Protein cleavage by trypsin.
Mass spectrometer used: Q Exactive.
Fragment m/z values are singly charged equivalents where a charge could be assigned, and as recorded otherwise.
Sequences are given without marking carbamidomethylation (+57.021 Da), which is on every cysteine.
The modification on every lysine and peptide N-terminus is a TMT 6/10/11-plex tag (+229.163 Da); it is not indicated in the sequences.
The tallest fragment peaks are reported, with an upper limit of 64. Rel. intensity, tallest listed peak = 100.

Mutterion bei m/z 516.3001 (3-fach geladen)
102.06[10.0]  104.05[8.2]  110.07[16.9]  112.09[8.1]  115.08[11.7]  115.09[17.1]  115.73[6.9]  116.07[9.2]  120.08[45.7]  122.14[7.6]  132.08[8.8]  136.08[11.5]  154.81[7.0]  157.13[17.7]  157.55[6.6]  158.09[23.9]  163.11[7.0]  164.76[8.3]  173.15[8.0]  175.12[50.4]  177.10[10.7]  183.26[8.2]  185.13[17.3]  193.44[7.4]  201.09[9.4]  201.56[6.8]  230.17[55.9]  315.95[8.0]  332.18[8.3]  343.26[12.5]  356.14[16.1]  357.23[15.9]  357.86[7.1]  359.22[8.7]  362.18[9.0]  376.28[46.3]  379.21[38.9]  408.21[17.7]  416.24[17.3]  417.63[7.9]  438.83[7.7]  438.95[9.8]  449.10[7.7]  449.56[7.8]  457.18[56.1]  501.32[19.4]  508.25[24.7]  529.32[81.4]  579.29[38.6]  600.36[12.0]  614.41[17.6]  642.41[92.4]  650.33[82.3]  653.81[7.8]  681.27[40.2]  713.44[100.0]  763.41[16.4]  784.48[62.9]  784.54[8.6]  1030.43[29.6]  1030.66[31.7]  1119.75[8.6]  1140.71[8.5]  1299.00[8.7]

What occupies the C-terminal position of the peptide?
Arginine, R.

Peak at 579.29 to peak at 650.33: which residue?
With a residue mass of 71.04, alanine (A) matches the gap of 71.04.

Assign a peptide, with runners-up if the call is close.
EGLLAAIAAEGFR [0.99]

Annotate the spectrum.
{"713.44": "b5", "642.41": "b4", "650.33": "y6", "529.32": "b3", "784.48": "b6", "230.17": "tag ion", "175.12": "y1", "120.08": "immonium F", "379.21": "y3", "579.29": "y5", "508.25": "y4", "158.09": "y1-NH3", "501.32": "a3", "157.13": "int. LA-CO", "614.41": "a4", "416.24": "b2", "185.13": "int. LA", "763.41": "y7", "102.06": "immonium E", "201.09": "int. AE", "362.18": "y3-NH3", "359.22": "b1", "112.09": "immonium R-NH3"}

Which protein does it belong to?
TetR/AcrR family transcriptional regulator (H16_A1725, Q0KAX2), residues 62 to 74.

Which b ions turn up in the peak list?
b1, b2, b3, b4, b5 and b6.